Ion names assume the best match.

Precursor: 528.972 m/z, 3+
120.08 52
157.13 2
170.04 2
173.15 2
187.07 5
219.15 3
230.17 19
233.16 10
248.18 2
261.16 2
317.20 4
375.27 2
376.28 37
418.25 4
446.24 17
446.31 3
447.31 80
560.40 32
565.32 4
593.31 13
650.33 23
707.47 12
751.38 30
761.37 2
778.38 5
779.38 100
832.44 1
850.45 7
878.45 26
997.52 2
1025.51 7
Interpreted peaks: 376.28 (y1) | 447.31 (y2) | 560.40 (y3) | 707.47 (y4) | 317.20 (b1) | 446.24 (b2) | 593.31 (b3) | 650.33 (b4) | 779.38 (b5) | 878.45 (b6) | 1025.51 (b7) | 761.37 (b5-H2O) | 418.25 (a2) | 565.32 (a3) | 751.38 (a5) | 850.45 (a6) | 997.52 (a7) | 187.07 (internal-GE) | 233.16 (internal-FL-CO) | 261.16 (internal-FL) | 120.08 (Imm-F) | 230.17 (intact tag)
Leading candidate: (tmt)-SEFGEVFLAK(tmt) (confidence 99%)
PTMs: a TMT 6/10/11-plex tag on the N-terminus and a TMT 6/10/11-plex tag on K10; Cleavages seen: 9 of 9; Source protein: Inactive tyrosine-protein kinase 7 (PTK7, Q13308); Protein positions: 805-814; Precursor neutral mass: 1583.894 Da

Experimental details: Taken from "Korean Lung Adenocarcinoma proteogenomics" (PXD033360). The specimen is from Homo sapiens. Experimental condition: material: lung tissue; clinical group: never-smoker lung adenocarcinoma without EGFR or ALK alteration; extract: tryptic peptides, high-pH reversed-phase fraction, global proteome; fraction: 2. Proteins were cut into peptides with trypsin. MS instrument: Q Exactive | fragmentation: HCD.